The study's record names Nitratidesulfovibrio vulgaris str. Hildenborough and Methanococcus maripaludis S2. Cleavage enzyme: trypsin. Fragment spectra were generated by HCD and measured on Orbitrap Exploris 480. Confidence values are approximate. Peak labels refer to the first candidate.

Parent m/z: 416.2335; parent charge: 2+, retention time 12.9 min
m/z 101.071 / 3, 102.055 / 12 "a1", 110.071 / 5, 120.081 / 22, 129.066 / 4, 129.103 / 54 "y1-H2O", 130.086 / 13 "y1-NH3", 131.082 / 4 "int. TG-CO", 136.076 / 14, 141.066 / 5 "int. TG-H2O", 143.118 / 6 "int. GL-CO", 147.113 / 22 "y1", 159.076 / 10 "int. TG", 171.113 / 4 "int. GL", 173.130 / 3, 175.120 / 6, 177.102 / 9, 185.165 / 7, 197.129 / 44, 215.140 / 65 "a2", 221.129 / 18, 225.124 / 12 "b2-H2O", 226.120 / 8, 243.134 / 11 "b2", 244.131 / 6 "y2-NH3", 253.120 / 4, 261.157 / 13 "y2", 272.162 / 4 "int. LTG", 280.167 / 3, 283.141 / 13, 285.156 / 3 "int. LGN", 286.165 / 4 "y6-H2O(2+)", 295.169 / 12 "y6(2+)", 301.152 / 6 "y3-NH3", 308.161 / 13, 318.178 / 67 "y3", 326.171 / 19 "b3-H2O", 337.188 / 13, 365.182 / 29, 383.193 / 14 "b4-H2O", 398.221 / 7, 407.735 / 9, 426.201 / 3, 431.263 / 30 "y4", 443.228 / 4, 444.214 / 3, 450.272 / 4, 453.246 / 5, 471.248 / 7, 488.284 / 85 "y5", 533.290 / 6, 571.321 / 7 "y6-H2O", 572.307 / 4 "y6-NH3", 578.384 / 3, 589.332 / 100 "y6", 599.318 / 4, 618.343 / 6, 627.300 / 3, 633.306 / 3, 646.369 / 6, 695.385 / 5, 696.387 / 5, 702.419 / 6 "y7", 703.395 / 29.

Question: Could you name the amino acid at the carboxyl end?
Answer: K = lysine.

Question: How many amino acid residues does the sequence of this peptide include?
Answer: 8 amino acid residues.

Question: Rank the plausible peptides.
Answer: ELTGLGNK (near certain, 99%)

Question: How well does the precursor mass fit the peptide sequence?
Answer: Since the calculated m/z is 416.2322, the error works out to +3.2 ppm.

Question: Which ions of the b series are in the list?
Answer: b2.

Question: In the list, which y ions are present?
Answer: y1, y2, y3, y4, y5, y6 and y7.

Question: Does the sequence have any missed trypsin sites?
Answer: None.